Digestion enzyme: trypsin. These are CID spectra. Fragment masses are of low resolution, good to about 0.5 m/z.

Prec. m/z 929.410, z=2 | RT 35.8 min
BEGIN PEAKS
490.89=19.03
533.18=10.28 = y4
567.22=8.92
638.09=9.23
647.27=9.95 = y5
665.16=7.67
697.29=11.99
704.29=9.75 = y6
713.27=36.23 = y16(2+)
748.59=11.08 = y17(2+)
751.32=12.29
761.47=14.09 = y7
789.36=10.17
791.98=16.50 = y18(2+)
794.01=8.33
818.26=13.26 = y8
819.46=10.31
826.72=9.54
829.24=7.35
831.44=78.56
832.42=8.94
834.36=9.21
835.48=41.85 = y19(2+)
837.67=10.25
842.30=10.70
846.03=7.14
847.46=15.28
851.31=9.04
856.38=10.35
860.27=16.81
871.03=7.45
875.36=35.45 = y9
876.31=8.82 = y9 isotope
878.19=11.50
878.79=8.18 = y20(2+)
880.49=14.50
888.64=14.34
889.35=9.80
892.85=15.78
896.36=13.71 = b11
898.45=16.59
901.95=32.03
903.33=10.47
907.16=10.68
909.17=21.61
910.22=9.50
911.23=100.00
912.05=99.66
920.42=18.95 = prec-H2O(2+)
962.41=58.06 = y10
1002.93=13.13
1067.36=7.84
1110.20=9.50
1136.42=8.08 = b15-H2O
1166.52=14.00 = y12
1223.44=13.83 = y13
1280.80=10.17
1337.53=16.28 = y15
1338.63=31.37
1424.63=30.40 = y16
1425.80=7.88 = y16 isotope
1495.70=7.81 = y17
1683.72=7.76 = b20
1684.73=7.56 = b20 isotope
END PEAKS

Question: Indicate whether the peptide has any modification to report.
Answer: None.

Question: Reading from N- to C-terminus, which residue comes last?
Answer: That is arginine (R).

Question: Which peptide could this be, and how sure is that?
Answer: TSSSASGGGGFSGGGGNNMLR 0.99

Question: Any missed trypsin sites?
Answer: Zero missed sites.